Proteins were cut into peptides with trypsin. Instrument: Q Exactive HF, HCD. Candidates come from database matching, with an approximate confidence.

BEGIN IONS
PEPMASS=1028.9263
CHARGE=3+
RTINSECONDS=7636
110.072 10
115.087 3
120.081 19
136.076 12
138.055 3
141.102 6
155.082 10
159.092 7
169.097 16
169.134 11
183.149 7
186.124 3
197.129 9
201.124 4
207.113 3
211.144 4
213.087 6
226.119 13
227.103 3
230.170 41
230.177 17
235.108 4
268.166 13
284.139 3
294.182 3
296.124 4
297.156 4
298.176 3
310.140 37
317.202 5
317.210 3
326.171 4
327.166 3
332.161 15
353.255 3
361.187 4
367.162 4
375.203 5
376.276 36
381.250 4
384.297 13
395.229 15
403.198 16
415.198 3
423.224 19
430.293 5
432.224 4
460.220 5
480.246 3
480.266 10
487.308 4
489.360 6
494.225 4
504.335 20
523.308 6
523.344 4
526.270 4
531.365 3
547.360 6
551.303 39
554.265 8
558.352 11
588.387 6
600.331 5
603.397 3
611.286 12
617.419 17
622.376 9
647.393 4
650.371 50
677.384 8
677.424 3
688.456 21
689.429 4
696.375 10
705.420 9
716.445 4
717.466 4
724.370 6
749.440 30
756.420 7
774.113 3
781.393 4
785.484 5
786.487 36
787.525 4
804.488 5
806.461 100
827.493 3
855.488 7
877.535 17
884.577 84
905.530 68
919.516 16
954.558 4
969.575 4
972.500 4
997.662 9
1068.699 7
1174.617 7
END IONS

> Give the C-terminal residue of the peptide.
Residue: lysine (K).

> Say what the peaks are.
806.461: b6; 884.577: y6; 905.530: b7; 650.371: b4; 230.170: cleaved tag; 551.303: b3; 310.140: int PPD; 376.276: y1; 749.440: b5; 688.456: y4; 504.335: y2; 423.224: int PPDI; 877.535: a7; 617.419: y3; 169.097: int PA; 403.198: int PAYA; 332.161: int PAY; 226.119: int GPA; 268.166: int IGP; 611.286: int PPDIMG; 136.076: imm(Y); 169.134: int VP-CO; 480.266: b2; 155.082: int GP; 997.662: y7; 622.376: a4; 197.129: int VP; 554.265: int PPDIM; 1068.699: y8; 183.149: int IP-CO; 141.102: int PA-CO; 213.087: int PD; 523.308: a3; 785.484: y13++; 317.202: b1; 487.308: y2-NH3; 381.250: int AIPV; 326.171: int PDI; 211.144: int IP; 235.108: int YA; 787.525: y5; 294.182: int VPP; 207.113: int YA-CO

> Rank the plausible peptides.
(+229.16)-SYAVVGVPPDIMGIGPAYAIPVALQK(+229.16)
Match probability: 99%

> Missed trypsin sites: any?
No site was missed.

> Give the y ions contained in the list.
y1, y2, y3, y4, y5, y6, y7, y8 and y13.

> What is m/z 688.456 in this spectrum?
m/z 688.456 corresponds to y4, i.e. the last 4 residues (ALQK), charge 1+.